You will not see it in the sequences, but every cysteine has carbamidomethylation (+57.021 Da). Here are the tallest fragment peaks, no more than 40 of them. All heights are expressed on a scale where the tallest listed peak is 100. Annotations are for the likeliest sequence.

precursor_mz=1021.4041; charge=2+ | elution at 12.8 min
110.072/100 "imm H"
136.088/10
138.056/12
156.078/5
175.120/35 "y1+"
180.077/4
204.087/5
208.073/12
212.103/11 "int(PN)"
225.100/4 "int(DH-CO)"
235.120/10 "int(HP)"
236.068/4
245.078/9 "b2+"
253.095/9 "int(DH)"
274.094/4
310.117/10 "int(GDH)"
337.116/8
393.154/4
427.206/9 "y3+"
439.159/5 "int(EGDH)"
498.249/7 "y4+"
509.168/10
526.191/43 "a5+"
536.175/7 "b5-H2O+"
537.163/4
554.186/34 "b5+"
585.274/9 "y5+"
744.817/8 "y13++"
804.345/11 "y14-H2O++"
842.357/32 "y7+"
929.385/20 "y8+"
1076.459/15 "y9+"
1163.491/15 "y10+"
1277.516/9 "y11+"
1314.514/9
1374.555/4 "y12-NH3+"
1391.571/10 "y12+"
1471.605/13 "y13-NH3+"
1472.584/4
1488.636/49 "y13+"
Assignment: DEGDHPNNSFSPCSAHDR
Probability: 99%
Modified residues: only the fixed ones
Error: -2.1 ppm
Intensity explained: 84%
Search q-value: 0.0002
Source protein: Insulin-like growth factor-binding protein 4 (IGFBP4, P22692)
Observed mass: 2040.794 Da

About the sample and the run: The material is from Homo sapiens. Peptides were produced with trypsin as the protease. The mass spectrometer used was Q Exactive, with HCD as the fragmentation method.